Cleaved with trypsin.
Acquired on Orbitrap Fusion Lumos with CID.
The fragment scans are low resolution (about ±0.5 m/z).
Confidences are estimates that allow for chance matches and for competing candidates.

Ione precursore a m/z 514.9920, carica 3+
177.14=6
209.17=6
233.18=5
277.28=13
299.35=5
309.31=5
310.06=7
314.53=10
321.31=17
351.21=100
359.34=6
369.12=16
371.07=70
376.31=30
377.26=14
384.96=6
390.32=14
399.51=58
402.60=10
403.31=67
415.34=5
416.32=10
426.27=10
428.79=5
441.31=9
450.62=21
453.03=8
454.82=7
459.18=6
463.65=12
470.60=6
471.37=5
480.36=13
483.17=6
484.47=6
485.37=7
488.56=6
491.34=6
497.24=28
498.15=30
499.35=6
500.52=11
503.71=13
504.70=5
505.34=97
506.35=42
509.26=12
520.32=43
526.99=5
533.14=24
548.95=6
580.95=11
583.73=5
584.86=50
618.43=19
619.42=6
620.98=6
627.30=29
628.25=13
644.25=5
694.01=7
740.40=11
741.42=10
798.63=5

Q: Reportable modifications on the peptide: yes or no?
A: Yes, record a TMT 6/10/11-plex tag on the N-terminus and a TMT 6/10/11-plex tag on K11.

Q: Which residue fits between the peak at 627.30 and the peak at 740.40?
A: The separation is 113.10, consistent with leucine or isoleucine (L/I) at residue mass 113.08.

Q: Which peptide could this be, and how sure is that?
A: (tmt)-ALAAALGQIEK(tmt) [very strong]

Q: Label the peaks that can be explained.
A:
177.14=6 ?
209.17=6 ?
233.18=5 ?
277.28=13 ?
299.35=5 ?
309.31=5 ?
310.06=7 ?
314.53=10 b5^2+
321.31=17 ?
351.21=100 ?
359.34=6 ?
369.12=16 ?
371.07=70 b6^2+
376.31=30 y1
377.26=14 ?
384.96=6 ?
390.32=14 b7-H2O^2+
399.51=58 b7^2+
402.60=10 y5^2+
403.31=67 ?
415.34=5 ?
416.32=10 ?
426.27=10 ?
428.79=5 ?
441.31=9 ?
450.62=21 ?
453.03=8 ?
454.82=7 ?
459.18=6 ?
463.65=12 b8^2+
470.60=6 ?
471.37=5 ?
480.36=13 ?
483.17=6 ?
484.47=6 ?
485.37=7 b3
488.56=6 ?
491.34=6 ?
497.24=28 ?
498.15=30 ?
499.35=6 ?
500.52=11 ?
503.71=13 ?
504.70=5 ?
505.34=97 y2
506.35=42 y2 iso1
509.26=12 prec-H2O^3+
520.32=43 b9^2+
526.99=5 ?
533.14=24 ?
548.95=6 ?
580.95=11 ?
583.73=5 ?
584.86=50 ?
618.43=19 y3
619.42=6 y3 iso1
620.98=6 ?
627.30=29 b5
628.25=13 b5 iso1
644.25=5 ?
694.01=7 ?
740.40=11 b6
741.42=10 ?
798.63=5 ?

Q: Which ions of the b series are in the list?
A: b3, b5, b6, b7, b8 and b9.

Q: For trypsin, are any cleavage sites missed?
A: Zero missed sites.

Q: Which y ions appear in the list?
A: y1, y2, y3 and y5.